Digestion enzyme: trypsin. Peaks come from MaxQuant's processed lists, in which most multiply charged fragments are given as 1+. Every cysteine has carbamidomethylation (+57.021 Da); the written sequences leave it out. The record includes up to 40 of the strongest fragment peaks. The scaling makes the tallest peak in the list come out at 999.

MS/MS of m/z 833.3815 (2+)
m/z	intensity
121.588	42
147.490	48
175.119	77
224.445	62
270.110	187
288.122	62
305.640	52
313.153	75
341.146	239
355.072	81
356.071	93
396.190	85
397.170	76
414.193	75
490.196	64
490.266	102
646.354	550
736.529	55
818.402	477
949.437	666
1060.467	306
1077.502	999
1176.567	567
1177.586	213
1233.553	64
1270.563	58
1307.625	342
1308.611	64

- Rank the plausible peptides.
  EGTAMVQMGDGVSVER - very high

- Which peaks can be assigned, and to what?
  y1 (175.119) | y4 (490.266) | y6 (646.354) | y8 (818.402) | y9 (949.437) | y10 (1077.502) | y11 (1176.567) | y12 (1307.625) | b3 (288.122) | b5 (490.196) | y10-NH3 (1060.467) | b3-H2O (270.110) | b4-H2O (341.146)